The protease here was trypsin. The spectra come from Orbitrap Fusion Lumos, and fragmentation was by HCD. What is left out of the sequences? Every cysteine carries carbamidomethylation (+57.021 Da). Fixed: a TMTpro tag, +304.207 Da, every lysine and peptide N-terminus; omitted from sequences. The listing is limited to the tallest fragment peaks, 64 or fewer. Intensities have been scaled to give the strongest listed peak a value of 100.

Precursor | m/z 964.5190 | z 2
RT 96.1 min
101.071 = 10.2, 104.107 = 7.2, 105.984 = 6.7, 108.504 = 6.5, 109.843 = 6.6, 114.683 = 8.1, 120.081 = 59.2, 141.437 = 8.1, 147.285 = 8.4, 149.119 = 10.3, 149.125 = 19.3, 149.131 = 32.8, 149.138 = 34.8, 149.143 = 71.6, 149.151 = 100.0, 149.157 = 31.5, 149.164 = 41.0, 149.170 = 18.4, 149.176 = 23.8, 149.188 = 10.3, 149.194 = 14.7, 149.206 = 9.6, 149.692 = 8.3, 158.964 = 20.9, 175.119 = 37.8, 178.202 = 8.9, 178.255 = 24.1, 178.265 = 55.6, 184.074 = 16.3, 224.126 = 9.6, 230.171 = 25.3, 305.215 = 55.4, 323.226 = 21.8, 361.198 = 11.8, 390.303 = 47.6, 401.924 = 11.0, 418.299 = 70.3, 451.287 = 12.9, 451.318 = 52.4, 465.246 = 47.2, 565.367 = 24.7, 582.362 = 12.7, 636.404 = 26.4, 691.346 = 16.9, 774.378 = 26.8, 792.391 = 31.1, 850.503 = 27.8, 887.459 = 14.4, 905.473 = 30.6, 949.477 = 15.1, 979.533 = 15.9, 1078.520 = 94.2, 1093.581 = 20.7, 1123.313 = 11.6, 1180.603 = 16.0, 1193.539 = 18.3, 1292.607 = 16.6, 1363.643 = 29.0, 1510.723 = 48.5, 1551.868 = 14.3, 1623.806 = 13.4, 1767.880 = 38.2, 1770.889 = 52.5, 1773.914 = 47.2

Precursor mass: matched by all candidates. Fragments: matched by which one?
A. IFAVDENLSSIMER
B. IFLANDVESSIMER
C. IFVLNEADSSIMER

Answer: A (IFAVDENLSSIMER). Matched fragment ions of the b and y series: 13 for A, 5 for B and 5 for C.

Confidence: 90%
Annotated peaks: 120.081 is imm. F; 175.119 is y1; 305.215 is intact tag; 390.303 is a1; 418.299 is b1; 565.367 is b2; 636.404 is b3; 850.503 is b5; 949.477 is y8; 979.533 is b6; 1078.520 is y9; 1093.581 is b7; 1193.539 is y10; 1292.607 is y11; 1363.643 is y12; 1510.723 is y13